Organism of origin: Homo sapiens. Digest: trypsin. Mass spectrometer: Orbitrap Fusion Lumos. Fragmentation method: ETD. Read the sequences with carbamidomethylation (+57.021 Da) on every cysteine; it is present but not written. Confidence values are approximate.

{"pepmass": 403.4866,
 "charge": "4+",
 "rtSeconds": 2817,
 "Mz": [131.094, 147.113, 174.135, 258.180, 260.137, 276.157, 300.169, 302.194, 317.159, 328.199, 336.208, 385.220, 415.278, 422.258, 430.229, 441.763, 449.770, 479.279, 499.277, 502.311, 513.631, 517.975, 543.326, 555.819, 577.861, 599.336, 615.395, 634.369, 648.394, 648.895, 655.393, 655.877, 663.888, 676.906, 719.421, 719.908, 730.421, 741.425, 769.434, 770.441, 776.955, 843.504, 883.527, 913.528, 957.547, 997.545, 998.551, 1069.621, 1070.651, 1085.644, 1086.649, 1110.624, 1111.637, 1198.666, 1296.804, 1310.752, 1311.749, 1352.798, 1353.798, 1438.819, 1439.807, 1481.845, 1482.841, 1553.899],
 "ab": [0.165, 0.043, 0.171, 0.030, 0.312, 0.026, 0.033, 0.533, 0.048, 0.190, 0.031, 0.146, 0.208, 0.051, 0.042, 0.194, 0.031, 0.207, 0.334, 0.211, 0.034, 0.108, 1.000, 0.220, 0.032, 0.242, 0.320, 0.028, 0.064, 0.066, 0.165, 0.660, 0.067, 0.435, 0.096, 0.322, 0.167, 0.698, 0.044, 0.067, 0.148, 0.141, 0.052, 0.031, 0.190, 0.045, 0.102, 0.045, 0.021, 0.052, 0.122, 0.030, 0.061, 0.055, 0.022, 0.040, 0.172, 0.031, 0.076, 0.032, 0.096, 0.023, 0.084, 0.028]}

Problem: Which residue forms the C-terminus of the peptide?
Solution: K, that is, lysine.

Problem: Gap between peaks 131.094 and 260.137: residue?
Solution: Observed difference: 129.043. Matching residue: glutamate (E). Residue mass: 129.043.

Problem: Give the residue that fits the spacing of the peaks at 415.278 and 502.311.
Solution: The step is 87.033; serine (S) has residue mass 87.032 and matches it.

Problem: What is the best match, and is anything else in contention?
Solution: RQLSLDINKLPGEK (confidence 0.99)

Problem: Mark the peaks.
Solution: 543.326 c9 2+; 741.425 c13 2+; 655.877 z12 2+; 302.194 c2; 676.906 c12 2+; 499.277 z9 2+; 719.908 z13 2+; 615.395 c5; 260.137 z2; 599.336 z11 2+; 555.819 z10 2+; 502.311 c4; 415.278 c3; 479.279 c8 2+; 441.763 z8 2+; 328.199 z6 2+; 957.547 c8; 1311.749 z12+H; 174.135 c1; 730.421 c6; 131.094 z1; 655.393 z6; 385.220 z7 2+; 843.504 c7; 998.551 z9+H; 1439.807 z13+H; 770.441 z7+H; 648.895 c11 2+ M+1; 648.394 c11 2+; 1111.637 z10+H; 1198.666 z11+H; 883.527 z8+H; 1085.644 c9; 422.258 c7 2+; 317.159 z3; 997.545 z9; 769.434 z7; 147.113 y1; 430.229 y4; 1310.752 z12; 1352.798 c12; 1110.624 z10; 276.157 y2; 1481.845 c13

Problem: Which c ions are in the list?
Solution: c1, c2, c3, c4, c5, c6, c7, c8, c9, c11, c12 and c13.